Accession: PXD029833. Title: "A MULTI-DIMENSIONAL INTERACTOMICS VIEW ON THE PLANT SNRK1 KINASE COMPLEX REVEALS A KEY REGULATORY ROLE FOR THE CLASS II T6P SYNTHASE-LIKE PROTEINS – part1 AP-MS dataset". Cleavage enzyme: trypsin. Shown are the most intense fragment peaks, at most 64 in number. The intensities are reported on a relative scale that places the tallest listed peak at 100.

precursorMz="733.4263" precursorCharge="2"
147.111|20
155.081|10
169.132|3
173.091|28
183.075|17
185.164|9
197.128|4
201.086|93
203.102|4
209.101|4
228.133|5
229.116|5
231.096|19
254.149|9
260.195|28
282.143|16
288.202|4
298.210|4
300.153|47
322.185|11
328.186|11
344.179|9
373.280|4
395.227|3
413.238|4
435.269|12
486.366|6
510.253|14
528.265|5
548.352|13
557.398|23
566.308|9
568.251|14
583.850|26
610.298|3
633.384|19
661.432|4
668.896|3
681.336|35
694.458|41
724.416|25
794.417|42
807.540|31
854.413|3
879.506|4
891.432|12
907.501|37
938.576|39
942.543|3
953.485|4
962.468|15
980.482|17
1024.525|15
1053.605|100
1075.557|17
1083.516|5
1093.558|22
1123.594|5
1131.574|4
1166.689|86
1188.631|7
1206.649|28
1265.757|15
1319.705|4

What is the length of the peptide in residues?
Residue count: 13.

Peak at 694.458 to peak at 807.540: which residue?
The residue mass of leucine or isoleucine (L/I) is 113.084, which matches the gap of 113.082.

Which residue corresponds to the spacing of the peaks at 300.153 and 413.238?
It works out to 113.085, which fits leucine or isoleucine (L/I) (residue mass 113.084).

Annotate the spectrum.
{"147.111": "y1", "173.091": "a2", "183.075": "b2-H2O", "201.086": "b2", "209.101": "HA internal", "229.116": "LD internal", "260.195": "y2", "282.143": "b3-H2O", "298.210": "ALI internal", "300.153": "b3", "322.185": "LHA internal", "328.186": "VLD internal", "373.280": "y3", "395.227": "b4-H2O", "413.238": "b4", "435.269": "LHAL internal", "486.366": "y4", "510.253": "b5-H2O", "528.265": "b5", "557.398": "y5", "583.850": "y10^2", "633.384": "y11^2", "668.896": "y12^2", "694.458": "y6", "724.416": "prec-H2O^2", "807.540": "y7", "891.432": "b8-H2O", "938.576": "y8", "962.468": "b9-H2O", "980.482": "b9", "1053.605": "y9", "1075.557": "b10-H2O", "1093.558": "b10", "1166.689": "y10", "1188.631": "b11-H2O", "1206.649": "b11", "1265.757": "y11"}

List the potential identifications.
EAVLDMLHALILK
Probability: 99%

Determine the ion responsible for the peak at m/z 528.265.
The ion b5 gives the peak at m/z 528.265; it corresponds to the first 5 residues (EAVLD), charge 1+.

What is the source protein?
Uncharacterized protein AT4g30990 (F6I18.100, O65551), residues 2033 to 2045 (not unique: other genes encoding it, 4).

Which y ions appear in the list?
y1, y2, y3, y4, y5, y6, y7, y8, y9, y10, y11 and y12.

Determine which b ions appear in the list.
b2, b3, b4, b5, b9, b10 and b11.